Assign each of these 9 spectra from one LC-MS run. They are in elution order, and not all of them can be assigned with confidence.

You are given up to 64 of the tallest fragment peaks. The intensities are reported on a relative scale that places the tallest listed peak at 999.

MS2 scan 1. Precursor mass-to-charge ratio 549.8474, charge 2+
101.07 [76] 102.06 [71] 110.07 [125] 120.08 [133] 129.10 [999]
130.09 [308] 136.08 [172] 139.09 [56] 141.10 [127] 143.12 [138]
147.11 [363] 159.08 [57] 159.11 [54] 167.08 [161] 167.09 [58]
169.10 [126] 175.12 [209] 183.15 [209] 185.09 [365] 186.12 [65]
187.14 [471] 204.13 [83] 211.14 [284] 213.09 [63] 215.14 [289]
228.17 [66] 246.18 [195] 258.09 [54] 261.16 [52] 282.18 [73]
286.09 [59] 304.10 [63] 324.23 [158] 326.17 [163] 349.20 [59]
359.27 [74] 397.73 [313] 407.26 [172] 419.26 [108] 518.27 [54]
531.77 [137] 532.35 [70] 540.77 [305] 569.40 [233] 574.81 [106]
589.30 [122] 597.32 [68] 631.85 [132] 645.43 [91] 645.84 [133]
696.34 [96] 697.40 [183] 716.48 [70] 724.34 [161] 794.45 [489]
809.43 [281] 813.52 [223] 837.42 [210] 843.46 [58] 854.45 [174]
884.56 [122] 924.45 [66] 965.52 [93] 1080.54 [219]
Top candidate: TIAPALISK(+57.02)K - 0.75
Annotated peaks: 129.10 (y1-H2O); 187.14 (a2); 147.11 (y1); 130.09 (y1-NH3); 215.14 (b2); 813.52 (y7); 407.26 (y7++); 884.56 (y8); 419.26 (y3); 645.43 (y5); 282.18 (int IAP); 532.35 (y4); 716.48 (y6)

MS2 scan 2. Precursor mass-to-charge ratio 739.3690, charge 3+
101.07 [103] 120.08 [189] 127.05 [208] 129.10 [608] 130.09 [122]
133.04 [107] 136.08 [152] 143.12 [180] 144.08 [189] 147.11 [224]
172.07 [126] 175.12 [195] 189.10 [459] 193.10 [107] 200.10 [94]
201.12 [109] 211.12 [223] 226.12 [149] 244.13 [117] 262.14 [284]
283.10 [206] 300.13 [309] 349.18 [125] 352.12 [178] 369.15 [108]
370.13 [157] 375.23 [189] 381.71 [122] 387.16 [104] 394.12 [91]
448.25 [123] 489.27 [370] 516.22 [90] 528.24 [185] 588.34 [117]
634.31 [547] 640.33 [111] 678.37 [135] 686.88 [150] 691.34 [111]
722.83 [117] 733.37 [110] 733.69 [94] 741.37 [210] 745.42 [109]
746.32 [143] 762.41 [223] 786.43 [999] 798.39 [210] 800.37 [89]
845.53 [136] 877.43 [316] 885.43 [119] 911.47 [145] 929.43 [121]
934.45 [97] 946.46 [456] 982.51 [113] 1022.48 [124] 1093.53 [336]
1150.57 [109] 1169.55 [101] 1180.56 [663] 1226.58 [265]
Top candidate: ARPFPD(+57.02)GLAEDIDKGEVSSR - 0.60
Annotated peaks: 634.31 (y6); 946.46 (y17++); 1093.53 (b10-H2O); 877.43 (y8); 1226.58 (b11); 762.41 (y7); 211.12 (b2-NH3); 741.37 (b6); 798.39 (b7); 175.12 (y1); 120.08 (immonium F); 911.47 (b8); 349.18 (y3); 448.25 (y4); 381.71 (y7++); 982.51 (b9); 733.37 (prec-H2O+++); 934.45 (b17++); 733.69 (prec-NH3+++)

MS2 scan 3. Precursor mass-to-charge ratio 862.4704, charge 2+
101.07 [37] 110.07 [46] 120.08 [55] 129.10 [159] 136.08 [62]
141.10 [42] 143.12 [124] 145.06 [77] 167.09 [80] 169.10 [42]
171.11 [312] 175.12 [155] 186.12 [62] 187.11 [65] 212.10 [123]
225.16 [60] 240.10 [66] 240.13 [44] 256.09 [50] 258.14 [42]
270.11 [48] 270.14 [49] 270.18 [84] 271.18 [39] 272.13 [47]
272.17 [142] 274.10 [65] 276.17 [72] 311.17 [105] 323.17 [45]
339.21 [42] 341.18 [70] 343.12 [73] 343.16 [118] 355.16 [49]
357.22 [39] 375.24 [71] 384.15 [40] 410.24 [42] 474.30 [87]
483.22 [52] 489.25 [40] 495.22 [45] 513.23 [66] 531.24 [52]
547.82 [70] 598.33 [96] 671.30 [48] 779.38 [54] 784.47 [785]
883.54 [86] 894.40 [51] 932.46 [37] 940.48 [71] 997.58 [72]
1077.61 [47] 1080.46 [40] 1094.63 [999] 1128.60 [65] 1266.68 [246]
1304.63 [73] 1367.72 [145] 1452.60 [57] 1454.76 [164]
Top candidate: VAVSTD(+57.02)PNVPNVVVTR - 0.90
PTMs: carbamidomethylation on D6
Taxon: Equus caballus
Annotated peaks: 1094.63 (y10); 784.47 (y7); 171.11 (b2); 1266.68 (y11); 1454.76 (y13); 175.12 (y1); 1367.72 (y12); 143.12 (a2); 212.10 (int PN); 311.17 (int PNV); 474.30 (y4); 883.54 (y8); 270.18 (b3); 276.17 (y2); 997.58 (y9); 375.24 (y3); 547.82 (y10++); 274.10 (int TD(+57.02)); 187.11 (int VS); 483.22 (int D(+57.02)PNV); 256.09 (int TD(+57.02)-H2O); 270.11 (int D(+57.02)P); 1077.61 (y10-NH3); 240.13 (int AVS-H2O); 410.24 (int VPNV); 169.10 (int VS-H2O); 339.21 (b4-H2O); 258.14 (int AVS); 357.22 (b4)

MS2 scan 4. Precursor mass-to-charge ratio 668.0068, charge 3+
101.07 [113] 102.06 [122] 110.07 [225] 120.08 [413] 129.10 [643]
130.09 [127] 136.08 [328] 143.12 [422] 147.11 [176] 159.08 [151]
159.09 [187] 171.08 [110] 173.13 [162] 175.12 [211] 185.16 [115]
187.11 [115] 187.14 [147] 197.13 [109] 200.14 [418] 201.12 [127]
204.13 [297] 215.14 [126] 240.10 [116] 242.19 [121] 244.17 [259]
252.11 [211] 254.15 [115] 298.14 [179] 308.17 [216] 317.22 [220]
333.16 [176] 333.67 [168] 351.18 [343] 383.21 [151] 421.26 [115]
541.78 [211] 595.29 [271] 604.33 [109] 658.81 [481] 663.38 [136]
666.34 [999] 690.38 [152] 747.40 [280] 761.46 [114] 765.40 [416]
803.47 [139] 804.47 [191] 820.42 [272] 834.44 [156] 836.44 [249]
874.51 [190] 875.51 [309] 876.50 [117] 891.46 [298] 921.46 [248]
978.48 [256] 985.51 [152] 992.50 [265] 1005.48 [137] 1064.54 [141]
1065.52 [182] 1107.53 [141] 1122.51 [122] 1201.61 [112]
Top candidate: HNVPFAVATSSGSGPFE(+57.02)LK - 0.50 or HNVPFAVATSSGSGPFELK(+57.02) - 0.10
Too few site-determining ions to place the modification firmly.
Annotated peaks (first sequence): 666.34 (b6); 129.10 (y1-H2O); 765.40 (b7); 120.08 (immonium F); 351.18 (b3); 891.46 (y8); 747.40 (y6); 595.29 (b5); 978.48 (y9); 836.44 (b8); 110.07 (immonium H); 252.11 (b2); 1065.52 (y10); 333.16 (b3-H2O); 147.11 (y1); 333.67 (b6++); 834.44 (y7); 690.38 (y5); 383.21 (b7++); 130.09 (y1-NH3); 242.19 (y2-H2O)

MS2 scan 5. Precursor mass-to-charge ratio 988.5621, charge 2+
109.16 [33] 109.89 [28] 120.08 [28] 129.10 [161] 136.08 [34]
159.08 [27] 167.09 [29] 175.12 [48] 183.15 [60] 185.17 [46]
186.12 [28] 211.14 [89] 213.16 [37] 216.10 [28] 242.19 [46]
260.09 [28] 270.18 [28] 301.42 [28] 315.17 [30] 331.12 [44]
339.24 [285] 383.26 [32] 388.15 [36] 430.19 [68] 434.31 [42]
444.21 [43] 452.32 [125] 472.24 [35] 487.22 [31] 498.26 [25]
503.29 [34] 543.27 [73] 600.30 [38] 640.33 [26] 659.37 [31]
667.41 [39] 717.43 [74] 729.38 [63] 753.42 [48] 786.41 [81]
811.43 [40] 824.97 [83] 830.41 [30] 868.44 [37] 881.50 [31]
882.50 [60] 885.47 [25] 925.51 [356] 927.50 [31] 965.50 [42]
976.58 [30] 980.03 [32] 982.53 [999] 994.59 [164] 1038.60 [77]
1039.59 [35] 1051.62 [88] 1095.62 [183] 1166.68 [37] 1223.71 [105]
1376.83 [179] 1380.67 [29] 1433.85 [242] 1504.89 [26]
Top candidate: VLDSGAPIKIPVGPE(+57.02)TLGR - 0.45
Annotated peaks: 982.53 (y9); 339.24 (int PIK); 1433.85 (y13); 1095.62 (y10); 994.59 (b10); 452.32 (int PIKI); 1223.71 (y11); 211.14 (int PI); 824.97 (y16++); 786.41 (y7); 717.43 (y13++); 543.27 (b6); 729.38 (y6); 882.50 (y17++); 183.15 (int PI-CO); 753.42 (b8); 175.12 (y1); 185.17 (a2); 242.19 (int IK); 331.12 (int DSGA); 965.50 (y9-NH3); 868.44 (y8-NH3); 213.16 (b2); 472.24 (b5); 881.50 (b9); 976.58 (b10-H2O); 216.10 (int SGA); 260.09 (int DSG); 640.33 (b7); 1504.89 (y14); 498.26 (int PE(+57.02)TL); 885.47 (y8)

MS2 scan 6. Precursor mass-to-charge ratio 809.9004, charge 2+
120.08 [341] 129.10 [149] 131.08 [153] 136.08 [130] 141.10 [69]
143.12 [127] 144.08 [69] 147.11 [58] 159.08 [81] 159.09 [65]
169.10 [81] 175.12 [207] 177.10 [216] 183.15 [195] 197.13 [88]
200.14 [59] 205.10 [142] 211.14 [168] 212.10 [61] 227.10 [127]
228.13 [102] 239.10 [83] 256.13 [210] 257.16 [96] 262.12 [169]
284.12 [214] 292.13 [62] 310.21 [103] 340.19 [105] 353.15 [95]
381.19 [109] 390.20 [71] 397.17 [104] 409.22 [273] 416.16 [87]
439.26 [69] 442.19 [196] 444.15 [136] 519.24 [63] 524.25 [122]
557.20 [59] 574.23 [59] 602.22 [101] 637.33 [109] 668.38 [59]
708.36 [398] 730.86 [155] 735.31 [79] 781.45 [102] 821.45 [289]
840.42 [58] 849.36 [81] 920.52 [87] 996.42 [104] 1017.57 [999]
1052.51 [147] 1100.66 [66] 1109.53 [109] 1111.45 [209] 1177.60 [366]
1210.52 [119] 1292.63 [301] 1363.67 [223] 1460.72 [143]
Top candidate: (+57.02)-TPADC(+57.02)PVIAIDSFR - 0.85
PTMs: carbamidomethylation on the N-terminus and carbamidomethylation on C5
Annotated peaks: 1017.57 (y9); 708.36 (y6); 1177.60 (y10); 120.08 (immonium F); 1292.63 (y11); 821.45 (y7); 409.22 (y3); 1363.67 (y12); 284.12 (int PAD); 256.13 (b2); 175.12 (y1); 442.19 (b4); 730.86 (y13++); 131.08 (a1); 1460.72 (y13); 444.15 (int PADC(+57.02)); 524.25 (y4); 637.33 (y5); 310.21 (int PVI); 228.13 (a2); 602.22 (b5); 197.13 (int PV); 920.52 (y8); 169.10 (int PA); 159.08 (b1); 141.10 (int PA-CO); 574.23 (a5)

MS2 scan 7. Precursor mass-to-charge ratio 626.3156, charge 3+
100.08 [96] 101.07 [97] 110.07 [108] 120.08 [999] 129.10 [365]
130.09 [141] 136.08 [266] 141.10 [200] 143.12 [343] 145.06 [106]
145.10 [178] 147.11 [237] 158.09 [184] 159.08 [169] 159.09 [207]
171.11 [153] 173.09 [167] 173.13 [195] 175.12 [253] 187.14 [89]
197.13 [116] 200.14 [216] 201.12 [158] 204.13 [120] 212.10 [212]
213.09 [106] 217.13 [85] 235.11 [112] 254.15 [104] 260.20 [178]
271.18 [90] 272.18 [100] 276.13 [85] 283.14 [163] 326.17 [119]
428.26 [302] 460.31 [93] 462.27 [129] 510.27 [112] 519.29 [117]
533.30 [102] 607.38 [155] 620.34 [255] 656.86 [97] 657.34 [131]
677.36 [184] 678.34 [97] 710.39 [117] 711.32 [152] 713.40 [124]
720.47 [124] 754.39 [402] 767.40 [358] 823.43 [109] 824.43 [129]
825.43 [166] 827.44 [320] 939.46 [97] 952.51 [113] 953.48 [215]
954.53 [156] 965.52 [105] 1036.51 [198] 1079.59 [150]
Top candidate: VAVGDWGGVPNAPFYTAR - 0.90
PTMs: none
Taxon: Equus caballus
Annotated peaks: 120.08 (immonium F); 754.39 (y6); 143.12 (a2); 136.08 (immonium Y); 175.12 (y1); 159.09 (immonium W); 1036.51 (y9); 158.09 (y1-NH3); 825.43 (y7); 283.14 (int PNA); 171.11 (b2); 657.34 (y5); 510.27 (y4); 254.15 (int GVP); 939.46 (y8)

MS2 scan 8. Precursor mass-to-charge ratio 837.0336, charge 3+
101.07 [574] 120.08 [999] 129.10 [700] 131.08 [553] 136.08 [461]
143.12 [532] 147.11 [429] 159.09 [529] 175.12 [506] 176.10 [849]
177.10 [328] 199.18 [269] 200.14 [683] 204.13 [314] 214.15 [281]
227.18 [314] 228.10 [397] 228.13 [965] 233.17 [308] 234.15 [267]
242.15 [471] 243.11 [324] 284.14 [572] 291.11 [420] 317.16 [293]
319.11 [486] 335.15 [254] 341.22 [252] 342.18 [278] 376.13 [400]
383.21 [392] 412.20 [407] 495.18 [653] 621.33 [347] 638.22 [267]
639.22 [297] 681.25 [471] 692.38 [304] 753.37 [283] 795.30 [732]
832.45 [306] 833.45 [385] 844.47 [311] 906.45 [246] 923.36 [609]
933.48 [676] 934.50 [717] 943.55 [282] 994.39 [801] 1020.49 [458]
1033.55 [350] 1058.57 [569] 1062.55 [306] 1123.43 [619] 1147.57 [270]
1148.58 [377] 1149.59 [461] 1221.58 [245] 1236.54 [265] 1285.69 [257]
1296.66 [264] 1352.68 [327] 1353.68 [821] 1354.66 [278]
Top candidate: VQNPWQFDQELEAQNWC(+57.02)C(+57.02)R picked at isotope +1 - 0.99
PTMs: carbamidomethylation on C17 and carbamidomethylation on C18
Annotated peaks: 120.08 (immonium F); 228.13 (b2); 994.39 (y7); 795.30 (y5); 200.14 (a2); 495.18 (y3); 1123.43 (y8); 923.36 (y6); 101.07 (immonium Q); 159.09 (immonium W); 175.12 (y1); 681.25 (y4); 412.20 (int PWQ); 753.37 (b6); 342.18 (b3); 1236.54 (y9); 335.15 (y2)

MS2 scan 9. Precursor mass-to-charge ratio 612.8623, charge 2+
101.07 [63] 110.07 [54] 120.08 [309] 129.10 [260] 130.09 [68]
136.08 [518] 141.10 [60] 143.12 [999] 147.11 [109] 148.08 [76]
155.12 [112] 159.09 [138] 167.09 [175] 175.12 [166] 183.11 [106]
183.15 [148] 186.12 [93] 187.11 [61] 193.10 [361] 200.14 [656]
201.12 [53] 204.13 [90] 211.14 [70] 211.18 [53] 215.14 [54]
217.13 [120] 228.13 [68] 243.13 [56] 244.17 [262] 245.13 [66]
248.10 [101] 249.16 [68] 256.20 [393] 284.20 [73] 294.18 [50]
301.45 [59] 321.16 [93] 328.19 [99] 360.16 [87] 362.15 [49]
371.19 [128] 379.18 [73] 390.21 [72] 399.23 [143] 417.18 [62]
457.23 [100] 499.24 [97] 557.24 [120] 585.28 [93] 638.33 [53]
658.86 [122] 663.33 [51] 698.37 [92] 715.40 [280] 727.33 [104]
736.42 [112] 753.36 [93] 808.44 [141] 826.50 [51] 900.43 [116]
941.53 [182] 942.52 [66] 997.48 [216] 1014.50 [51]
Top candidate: (+57.02)-ILDVLEQIPK - 0.35
Annotated peaks: 143.12 (a1); 256.20 (a2); 244.17 (y2); 129.10 (y1-H2O); 941.53 (y8); 399.23 (b3); 371.19 (int LEQ); 147.11 (y1); 457.23 (int DVLE); 328.19 (int LDV); 284.20 (b2); 130.09 (y1-NH3); 101.07 (immonium Q); 826.50 (y7)

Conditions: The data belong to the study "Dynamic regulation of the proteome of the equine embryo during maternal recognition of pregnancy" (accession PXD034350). The sample material stems from Equus caballus. Experimental condition: material: embryo (conceptus). Protein cleavage by trypsin. The measurements used Q Exactive HF as the mass spectrometer and HCD for fragmentation.